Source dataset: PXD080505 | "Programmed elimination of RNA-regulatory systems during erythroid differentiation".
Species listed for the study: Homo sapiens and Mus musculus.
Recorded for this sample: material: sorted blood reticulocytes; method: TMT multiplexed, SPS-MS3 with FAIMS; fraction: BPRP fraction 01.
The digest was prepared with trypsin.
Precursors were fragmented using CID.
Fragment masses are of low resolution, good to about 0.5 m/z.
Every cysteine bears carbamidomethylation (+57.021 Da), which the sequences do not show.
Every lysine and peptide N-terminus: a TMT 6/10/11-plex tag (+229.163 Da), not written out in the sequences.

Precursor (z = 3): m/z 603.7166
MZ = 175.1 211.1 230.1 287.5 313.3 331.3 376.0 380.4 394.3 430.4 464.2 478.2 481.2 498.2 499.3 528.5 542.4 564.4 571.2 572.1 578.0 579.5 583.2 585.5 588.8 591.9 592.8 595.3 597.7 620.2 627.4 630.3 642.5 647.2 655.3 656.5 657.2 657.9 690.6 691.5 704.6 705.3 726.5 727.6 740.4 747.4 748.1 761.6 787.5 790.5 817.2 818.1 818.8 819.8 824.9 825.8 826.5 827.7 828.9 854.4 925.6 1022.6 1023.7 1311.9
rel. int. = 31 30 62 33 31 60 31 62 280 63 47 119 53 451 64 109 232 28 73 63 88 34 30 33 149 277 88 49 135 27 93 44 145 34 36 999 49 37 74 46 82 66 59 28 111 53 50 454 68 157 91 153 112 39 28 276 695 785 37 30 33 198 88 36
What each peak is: y1 (175.1) | y4 (498.2) | y5 (627.4) | y6 (726.5) | y7 (854.4) | y8 (925.6) | y9 (1022.6) | y10²⁺ (690.6) | y11²⁺ (740.4) | b1 (331.3) | b2 (430.4) | b3 (787.5) | b3²⁺ (394.3) | b5²⁺ (478.2) | b6²⁺ (542.4) | b7²⁺ (591.9) | b8 (1311.9) | b8²⁺ (656.5) | b10²⁺ (761.6) | b11²⁺ (818.1) | y4-NH3 (481.2) | prec-H2O³⁺ (597.7) | y4 iso1 (499.3) | y6 iso1 (727.6) | y9 iso1 (1023.7)
Putative IDs:
- TVKPAQVEPLLR - confident, 99%
Modified residues: only the fixed ones
Molecular formula: C77[13C]8H147N19[15N]2O21
Mass error: -0.5 ppm
Matched intensity: 52%
Cleavages seen: 10 of 11
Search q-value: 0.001
Protein match: Nicotinate phosphoribosyltransferase (Naprt, Q8CC86)
Location: 464-475
Protein's organism: Mus musculus
Measured neutral mass: 1808.128 Da